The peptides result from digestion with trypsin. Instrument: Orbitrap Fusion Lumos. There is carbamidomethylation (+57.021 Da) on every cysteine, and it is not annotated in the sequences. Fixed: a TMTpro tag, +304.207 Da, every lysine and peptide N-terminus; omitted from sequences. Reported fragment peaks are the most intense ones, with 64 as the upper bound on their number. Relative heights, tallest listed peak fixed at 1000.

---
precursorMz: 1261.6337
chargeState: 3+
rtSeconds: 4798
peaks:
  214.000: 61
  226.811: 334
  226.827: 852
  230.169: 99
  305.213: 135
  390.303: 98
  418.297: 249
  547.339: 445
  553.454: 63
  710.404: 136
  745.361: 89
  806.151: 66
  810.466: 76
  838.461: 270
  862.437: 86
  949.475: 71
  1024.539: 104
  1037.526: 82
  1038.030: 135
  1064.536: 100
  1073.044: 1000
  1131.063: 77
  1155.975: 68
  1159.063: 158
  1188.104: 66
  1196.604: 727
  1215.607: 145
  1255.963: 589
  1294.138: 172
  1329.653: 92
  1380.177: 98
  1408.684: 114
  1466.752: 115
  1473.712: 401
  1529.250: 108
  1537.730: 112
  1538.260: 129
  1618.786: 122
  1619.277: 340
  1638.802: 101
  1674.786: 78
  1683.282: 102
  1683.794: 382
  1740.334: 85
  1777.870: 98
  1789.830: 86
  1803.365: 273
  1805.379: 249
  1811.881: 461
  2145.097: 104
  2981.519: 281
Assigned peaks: 1196.604 y11 | 1408.684 y13 +PD | 1037.526 y19++ | 2145.097 y20 +A | 1073.044 y20++ | 1159.063 y22++ +GD | 1215.607 y23++ +I | 1329.653 y25++ +NN | 1380.177 y26++ +T | 1618.786 y29++ +YQW | 1683.282 y30++ +E | 418.297 b1 +L | 547.339 b2 +E | 710.404 b3 +Y | 838.461 b4 +Q | 1024.539 b5 +W | 1466.752 b9 | 1638.802 b11 +GD | 1188.104 b18++ | 1294.138 b20++ +PD | 1674.786 y30-NH3++ | 390.303 a1 | 810.466 a4 | 1255.963 prec-NH3+++ | 305.213 tag ion | 1038.030 y19++ iso1 | 1619.277 y29++ iso1 | 1683.794 y30++ iso1
Likeliest peptide: LEYQWTNNIGDAHTIGTRPDNGMLSLGVSYR
Confidence: 90%
PTMs: only the fixed ones
Molecular formula: C159[13C]7H257N45[15N]2O52S
Calculated monoisotopic mass: 3781.8807 Da
Error: -0.4 ppm
Intensity explained: 59%
Bonds covered: 12 of 30
Precursor neutral mass: 3781.879 Da
Residues whose order the peaks leave open: G10-D11, H13-R18, P19-D20, N21-R31